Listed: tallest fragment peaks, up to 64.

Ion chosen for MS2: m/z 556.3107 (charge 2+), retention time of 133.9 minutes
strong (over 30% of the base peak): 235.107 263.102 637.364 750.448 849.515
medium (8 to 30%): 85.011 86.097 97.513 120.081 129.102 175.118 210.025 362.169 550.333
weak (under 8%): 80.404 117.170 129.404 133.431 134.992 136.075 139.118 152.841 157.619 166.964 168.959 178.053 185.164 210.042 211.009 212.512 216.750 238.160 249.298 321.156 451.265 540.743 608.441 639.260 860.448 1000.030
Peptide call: DFVLSVLYR [99%]
Mods: none; Theoretical neutral mass: 1110.6073 Da; Matched intensity: 71%; Bonds covered: 6 of 8; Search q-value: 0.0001; Measured neutral mass: 1110.607 Da; Stretches of unproven order: D1-F2, L7-Y8
Labelled peaks: 86.097 is Imm-L/I, 120.081 is Imm-F, 136.075 is Imm-Y, 175.118 is y1, 235.107 is a2, 263.102 is b2, 321.156 is y2-NH3, 362.169 is b3, 451.265 is y3, 550.333 is y4, 637.364 is y5, 750.448 is y6, 849.515 is y7

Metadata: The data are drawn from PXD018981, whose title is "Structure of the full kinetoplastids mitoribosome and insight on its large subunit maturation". Species listed for the study: Leishmania tarentolae and Trypanosoma cruzi cruzi. Enzymatic digestion was performed using trypsin. Instrument for these spectra: Q Exactive.